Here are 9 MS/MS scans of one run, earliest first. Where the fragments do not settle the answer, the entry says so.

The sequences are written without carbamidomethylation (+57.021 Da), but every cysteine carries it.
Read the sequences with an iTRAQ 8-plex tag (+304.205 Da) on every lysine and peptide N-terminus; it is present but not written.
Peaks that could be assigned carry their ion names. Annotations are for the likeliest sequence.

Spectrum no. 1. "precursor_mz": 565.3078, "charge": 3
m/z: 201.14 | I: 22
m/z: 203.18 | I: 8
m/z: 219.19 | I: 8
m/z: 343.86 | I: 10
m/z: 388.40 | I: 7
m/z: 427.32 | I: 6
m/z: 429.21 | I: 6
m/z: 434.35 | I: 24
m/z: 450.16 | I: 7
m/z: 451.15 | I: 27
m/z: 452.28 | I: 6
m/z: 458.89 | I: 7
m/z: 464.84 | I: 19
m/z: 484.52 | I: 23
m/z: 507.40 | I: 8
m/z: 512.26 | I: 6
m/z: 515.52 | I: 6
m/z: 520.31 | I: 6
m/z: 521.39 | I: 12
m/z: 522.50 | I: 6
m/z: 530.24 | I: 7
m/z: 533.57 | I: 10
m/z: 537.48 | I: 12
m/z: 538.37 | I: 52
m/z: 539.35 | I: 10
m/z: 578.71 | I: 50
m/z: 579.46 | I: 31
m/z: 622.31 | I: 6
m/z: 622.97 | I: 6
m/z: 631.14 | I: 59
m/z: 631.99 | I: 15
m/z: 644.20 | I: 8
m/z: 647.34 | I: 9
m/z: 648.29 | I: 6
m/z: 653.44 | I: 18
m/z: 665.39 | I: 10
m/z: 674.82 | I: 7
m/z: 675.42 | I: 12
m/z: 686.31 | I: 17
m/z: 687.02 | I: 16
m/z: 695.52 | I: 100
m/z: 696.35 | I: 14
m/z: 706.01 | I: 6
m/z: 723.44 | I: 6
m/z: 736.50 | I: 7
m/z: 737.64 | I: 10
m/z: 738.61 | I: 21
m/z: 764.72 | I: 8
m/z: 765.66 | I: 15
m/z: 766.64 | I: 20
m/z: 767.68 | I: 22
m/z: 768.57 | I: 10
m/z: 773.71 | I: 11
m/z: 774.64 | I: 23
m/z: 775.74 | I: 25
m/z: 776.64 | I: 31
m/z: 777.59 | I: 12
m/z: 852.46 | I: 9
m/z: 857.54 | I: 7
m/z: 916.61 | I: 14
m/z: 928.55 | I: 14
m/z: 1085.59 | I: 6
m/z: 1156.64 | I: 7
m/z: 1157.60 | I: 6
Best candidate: unknown

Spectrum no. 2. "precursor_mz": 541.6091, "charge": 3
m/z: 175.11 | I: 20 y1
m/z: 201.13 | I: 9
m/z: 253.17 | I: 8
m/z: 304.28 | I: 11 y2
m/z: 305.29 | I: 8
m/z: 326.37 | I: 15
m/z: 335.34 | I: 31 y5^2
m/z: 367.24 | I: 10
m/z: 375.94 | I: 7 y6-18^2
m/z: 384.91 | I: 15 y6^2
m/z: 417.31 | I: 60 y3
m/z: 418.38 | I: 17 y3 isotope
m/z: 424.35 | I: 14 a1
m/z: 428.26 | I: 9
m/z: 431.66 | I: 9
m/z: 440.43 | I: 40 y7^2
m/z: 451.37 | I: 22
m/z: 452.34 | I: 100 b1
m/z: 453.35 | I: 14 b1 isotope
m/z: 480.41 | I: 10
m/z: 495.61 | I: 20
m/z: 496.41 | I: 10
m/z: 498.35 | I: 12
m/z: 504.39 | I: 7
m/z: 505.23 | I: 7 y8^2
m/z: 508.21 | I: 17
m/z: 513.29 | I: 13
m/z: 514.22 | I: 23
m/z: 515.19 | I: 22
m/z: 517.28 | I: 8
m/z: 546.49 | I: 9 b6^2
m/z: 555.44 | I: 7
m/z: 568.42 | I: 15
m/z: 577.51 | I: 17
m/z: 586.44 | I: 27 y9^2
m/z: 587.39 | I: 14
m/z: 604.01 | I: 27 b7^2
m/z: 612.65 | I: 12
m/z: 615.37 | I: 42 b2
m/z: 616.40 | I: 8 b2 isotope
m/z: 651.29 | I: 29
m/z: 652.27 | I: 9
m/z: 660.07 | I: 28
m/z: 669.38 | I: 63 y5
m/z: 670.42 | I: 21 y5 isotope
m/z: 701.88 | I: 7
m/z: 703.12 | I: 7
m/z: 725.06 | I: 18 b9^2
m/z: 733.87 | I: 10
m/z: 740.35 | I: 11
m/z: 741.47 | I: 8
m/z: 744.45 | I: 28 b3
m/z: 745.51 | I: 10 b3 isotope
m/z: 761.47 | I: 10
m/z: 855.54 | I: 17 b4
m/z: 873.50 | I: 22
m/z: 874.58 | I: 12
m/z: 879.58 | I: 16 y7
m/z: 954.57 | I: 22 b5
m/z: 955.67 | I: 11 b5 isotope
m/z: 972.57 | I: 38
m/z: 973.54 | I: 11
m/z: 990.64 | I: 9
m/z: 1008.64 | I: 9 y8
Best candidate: FYEE[-18.0106]VHDLER - leaning; alternatively FYEEVHD[-18.0106]LER - doubtful

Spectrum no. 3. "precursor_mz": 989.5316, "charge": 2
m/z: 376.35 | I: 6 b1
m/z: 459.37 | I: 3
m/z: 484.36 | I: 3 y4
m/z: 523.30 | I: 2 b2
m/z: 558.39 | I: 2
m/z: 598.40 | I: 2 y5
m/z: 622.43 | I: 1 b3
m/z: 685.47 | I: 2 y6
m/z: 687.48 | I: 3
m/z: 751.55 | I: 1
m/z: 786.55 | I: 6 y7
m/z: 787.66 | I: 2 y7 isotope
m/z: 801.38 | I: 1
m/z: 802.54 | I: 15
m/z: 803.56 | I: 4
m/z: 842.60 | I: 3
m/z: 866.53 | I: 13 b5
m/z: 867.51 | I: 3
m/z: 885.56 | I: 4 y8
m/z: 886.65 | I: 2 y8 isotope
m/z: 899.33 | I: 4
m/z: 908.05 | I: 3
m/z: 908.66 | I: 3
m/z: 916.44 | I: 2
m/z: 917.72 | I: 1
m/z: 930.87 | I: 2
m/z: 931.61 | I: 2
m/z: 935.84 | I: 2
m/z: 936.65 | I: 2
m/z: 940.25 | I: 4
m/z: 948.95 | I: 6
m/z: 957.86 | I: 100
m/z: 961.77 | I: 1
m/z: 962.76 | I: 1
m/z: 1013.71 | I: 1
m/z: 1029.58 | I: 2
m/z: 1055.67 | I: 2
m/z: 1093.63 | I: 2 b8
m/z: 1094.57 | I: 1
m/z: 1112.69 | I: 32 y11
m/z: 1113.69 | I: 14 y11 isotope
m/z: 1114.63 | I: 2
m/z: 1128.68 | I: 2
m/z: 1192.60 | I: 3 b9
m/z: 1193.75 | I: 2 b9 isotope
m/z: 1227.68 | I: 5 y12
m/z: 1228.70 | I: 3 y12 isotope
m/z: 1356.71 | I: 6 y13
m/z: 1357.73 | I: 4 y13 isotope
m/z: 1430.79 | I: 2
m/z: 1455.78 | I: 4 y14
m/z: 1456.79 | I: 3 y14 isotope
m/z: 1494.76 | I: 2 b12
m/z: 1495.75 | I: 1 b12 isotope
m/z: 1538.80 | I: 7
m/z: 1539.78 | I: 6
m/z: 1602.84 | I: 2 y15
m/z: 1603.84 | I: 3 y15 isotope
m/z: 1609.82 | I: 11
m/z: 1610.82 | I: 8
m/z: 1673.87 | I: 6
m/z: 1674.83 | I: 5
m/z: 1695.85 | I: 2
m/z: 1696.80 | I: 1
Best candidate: AM[+15.9949]VEN[+0.9840]GGLVTSNPLRV - confident
Share of listed intensity explained: 36%

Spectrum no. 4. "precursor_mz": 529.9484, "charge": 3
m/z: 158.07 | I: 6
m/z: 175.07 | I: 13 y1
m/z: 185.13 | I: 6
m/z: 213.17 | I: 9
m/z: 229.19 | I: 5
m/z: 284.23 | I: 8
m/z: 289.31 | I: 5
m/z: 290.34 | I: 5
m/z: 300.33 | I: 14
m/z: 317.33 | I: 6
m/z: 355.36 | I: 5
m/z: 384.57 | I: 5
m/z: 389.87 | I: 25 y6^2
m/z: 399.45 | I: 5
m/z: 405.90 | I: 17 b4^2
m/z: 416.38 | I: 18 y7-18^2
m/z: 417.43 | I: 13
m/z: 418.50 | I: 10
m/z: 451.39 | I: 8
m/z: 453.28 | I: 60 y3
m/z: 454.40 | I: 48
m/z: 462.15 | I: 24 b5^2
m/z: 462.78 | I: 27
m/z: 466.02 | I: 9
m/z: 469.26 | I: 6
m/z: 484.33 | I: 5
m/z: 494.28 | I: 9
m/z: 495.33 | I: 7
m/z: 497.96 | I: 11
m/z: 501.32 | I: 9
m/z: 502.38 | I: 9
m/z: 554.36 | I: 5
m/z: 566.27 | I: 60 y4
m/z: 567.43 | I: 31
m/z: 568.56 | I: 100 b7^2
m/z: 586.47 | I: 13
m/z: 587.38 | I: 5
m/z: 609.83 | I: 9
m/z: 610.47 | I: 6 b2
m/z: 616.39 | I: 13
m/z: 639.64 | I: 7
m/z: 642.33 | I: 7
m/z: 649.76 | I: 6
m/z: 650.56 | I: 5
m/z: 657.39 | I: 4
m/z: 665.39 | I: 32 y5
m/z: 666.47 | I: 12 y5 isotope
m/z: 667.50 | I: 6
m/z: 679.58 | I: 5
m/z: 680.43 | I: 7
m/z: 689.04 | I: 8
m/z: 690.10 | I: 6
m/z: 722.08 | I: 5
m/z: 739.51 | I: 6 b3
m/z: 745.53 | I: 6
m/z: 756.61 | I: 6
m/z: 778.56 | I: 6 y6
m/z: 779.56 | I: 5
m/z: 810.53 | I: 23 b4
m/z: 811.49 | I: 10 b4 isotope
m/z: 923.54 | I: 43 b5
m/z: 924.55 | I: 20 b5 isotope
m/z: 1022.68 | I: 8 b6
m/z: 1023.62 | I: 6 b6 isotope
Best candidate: W[+31.9898]SEALVLYDR - fairly confident
Share of listed intensity explained: 55%

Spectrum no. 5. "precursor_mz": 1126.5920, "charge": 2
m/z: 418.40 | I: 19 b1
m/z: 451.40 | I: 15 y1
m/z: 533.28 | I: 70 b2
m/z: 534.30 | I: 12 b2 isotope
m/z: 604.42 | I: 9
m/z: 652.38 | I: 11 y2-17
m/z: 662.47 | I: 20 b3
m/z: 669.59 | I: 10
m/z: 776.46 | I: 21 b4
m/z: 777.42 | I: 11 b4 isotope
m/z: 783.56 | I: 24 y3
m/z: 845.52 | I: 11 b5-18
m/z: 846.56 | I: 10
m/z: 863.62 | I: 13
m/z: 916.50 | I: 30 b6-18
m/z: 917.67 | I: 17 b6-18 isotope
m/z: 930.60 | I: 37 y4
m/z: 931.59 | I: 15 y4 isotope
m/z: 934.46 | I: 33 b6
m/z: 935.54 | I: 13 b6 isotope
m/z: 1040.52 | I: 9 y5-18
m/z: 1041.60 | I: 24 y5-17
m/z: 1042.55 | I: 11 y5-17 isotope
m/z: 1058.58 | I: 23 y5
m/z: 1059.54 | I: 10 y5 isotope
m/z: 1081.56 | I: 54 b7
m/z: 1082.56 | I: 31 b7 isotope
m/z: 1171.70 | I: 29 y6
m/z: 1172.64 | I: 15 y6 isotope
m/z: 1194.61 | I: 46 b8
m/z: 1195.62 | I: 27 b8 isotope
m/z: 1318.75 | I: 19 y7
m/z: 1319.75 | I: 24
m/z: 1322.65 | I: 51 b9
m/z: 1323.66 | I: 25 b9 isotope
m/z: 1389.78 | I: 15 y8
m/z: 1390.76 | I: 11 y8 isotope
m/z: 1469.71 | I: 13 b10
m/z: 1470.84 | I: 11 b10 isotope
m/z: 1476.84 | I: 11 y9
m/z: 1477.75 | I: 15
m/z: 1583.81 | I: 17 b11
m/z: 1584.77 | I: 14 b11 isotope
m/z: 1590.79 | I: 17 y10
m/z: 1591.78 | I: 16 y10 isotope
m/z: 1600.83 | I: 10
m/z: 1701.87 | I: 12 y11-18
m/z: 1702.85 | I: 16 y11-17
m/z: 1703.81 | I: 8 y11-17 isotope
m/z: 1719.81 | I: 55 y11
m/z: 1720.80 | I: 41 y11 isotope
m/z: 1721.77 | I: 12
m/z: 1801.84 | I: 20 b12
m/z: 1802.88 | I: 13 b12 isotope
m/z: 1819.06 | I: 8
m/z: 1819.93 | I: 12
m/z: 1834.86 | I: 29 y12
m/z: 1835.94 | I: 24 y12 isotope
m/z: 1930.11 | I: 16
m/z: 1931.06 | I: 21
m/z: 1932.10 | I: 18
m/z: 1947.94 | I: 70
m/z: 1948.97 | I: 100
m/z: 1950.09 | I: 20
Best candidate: LDENSAFLQFNW[+31.9898]K - fairly confident
Share of listed intensity explained: 75%

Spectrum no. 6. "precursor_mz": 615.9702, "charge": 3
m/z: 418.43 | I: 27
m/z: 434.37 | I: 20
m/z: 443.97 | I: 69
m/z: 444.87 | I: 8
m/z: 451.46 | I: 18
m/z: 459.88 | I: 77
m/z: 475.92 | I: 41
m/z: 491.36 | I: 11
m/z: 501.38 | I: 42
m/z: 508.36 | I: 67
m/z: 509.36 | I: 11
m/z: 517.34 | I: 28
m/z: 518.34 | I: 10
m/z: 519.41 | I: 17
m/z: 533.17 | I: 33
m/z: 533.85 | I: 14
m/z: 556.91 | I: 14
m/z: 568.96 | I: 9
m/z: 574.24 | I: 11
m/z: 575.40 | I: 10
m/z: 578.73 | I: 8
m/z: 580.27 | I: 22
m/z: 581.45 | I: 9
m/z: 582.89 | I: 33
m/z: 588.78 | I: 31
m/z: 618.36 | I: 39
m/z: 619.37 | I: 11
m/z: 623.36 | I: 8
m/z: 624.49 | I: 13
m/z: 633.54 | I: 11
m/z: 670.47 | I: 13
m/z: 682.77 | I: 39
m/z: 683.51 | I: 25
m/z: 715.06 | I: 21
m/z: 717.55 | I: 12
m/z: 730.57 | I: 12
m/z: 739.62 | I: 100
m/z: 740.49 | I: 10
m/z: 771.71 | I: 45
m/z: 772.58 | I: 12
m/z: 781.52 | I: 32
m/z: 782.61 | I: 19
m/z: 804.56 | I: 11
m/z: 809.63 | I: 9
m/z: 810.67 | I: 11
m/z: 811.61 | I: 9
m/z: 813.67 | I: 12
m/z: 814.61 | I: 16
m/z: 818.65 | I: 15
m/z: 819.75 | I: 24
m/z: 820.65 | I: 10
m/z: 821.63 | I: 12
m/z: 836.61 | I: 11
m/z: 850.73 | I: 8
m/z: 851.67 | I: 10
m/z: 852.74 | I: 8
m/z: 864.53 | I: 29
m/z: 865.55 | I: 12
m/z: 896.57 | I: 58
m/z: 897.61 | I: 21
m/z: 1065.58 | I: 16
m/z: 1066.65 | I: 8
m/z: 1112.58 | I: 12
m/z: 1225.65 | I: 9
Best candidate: no reliable match

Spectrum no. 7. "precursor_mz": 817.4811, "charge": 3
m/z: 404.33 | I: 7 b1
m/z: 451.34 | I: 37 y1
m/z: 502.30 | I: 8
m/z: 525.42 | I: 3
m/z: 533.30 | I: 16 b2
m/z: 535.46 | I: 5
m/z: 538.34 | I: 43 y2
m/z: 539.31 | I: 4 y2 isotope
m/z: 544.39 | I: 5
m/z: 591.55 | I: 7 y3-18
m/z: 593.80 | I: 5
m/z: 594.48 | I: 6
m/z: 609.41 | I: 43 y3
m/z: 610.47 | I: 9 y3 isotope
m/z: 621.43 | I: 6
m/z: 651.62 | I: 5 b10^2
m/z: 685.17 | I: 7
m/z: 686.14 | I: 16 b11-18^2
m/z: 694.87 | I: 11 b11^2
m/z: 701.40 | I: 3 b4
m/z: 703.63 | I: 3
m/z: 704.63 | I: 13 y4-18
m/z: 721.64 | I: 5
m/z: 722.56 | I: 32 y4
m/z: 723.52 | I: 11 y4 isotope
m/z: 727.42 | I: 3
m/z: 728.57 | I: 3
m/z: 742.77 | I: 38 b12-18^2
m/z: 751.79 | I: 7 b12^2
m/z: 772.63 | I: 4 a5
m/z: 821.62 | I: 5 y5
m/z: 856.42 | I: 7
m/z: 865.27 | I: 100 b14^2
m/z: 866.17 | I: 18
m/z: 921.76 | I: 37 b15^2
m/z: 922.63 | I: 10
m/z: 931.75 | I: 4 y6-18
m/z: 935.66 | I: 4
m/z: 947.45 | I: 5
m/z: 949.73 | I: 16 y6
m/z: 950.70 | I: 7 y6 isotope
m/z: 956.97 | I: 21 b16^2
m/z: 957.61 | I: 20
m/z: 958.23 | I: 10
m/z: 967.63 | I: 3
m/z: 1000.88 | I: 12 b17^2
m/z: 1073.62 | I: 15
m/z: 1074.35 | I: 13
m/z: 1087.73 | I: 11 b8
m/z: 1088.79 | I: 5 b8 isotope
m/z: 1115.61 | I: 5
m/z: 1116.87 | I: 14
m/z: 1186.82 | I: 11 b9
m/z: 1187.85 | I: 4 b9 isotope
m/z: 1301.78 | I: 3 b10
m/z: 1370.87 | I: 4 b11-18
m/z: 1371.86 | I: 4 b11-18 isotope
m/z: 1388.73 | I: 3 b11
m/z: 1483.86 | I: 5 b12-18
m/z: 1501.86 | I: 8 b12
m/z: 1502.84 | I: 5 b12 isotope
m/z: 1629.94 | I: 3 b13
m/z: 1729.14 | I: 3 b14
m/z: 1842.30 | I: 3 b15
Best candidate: VEPAVSSIVN[+0.9840]SIQVLASK - fairly confident
Share of listed intensity explained: 76%

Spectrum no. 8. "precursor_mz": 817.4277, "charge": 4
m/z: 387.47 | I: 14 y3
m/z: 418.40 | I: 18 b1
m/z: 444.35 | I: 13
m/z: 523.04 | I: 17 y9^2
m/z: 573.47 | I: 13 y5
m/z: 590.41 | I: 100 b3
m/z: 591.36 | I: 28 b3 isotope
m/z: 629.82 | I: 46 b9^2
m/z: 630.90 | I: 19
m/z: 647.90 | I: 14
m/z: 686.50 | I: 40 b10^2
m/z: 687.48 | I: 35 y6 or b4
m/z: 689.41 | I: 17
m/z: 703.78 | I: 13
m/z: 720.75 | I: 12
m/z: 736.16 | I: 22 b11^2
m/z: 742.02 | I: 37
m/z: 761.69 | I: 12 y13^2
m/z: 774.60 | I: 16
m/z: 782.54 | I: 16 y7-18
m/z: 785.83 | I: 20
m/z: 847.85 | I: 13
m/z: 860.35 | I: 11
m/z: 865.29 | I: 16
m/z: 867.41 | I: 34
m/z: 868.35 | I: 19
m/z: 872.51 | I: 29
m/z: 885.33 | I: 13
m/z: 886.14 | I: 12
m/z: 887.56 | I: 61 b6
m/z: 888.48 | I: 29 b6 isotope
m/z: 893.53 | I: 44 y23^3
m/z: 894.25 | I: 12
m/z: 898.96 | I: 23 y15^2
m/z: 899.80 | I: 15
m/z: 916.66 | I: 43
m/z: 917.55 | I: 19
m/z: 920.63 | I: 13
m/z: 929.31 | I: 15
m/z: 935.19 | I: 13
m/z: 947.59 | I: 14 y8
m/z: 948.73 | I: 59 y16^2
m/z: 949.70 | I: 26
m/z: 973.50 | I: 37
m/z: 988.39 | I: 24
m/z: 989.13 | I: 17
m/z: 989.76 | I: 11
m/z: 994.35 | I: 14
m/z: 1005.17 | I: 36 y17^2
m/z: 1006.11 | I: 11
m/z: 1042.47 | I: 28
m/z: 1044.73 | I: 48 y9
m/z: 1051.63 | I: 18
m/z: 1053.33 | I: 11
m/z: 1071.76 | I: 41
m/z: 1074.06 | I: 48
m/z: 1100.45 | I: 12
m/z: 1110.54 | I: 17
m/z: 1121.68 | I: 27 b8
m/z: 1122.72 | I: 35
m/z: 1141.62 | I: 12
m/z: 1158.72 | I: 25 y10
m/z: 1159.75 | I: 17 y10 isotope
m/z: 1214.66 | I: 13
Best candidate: LGDPAEYAHLVQM[+15.9949]VIENPFLNGEVIR, carrying a sodium ion in place of a proton (+21.982 Da) at an undetermined site - fairly confident

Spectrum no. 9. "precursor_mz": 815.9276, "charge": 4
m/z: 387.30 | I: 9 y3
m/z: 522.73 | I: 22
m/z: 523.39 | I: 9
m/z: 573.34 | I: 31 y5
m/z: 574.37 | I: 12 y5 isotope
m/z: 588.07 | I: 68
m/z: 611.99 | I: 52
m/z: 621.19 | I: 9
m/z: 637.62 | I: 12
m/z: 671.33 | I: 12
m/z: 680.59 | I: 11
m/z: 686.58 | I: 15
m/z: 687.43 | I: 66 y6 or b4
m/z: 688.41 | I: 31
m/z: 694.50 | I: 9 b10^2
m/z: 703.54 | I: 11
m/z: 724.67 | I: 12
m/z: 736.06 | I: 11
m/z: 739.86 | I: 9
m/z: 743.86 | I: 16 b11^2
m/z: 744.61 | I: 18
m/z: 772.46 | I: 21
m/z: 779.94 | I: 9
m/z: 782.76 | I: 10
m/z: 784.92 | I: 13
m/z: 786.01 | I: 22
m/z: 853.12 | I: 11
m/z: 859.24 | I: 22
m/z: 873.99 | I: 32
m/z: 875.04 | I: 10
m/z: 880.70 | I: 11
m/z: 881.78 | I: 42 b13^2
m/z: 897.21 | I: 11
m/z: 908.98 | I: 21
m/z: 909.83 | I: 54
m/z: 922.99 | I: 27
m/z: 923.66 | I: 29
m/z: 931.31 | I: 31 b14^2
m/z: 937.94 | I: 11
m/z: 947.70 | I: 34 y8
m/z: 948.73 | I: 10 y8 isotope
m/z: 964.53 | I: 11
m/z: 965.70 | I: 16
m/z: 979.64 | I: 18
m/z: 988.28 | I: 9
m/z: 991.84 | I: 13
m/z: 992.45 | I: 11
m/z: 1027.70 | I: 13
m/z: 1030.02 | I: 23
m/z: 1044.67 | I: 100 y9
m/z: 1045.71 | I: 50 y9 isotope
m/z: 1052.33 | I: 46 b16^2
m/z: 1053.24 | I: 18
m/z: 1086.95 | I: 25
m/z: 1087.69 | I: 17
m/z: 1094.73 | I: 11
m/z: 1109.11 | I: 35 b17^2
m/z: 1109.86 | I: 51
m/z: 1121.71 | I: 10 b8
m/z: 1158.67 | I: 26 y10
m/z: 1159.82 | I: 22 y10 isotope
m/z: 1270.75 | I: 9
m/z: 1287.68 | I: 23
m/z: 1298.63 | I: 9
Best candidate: LGDPAEYAH[+15.9949]LVQM[+15.9949]VIENPFLNGEVIR - tentative; alternatively LGDP[+15.9949]AEYAHLVQM[+15.9949]VIENPFLNGEVIR - doubtful

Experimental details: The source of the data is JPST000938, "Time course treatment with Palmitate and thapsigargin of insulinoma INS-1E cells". Biological source: Rattus rattus. Rat INS-1E insulinoma cells were treated with palmitate or thapsigargin over a time course (0, 4, 16, 24 h) in biological duplicate, each set labelled with iTRAQ 8-plex. The study maps the beta-cell proteome response to lipotoxicity and ER stress. Sample details: material: INS-1E insulinoma cells; strain: INS-1E. Enzyme used for proteolysis: trypsin. Acquisition details: instrument LTQ Orbitrap Velos, fragmentation CID. MS2 resolution: low (0.5 m/z tolerance).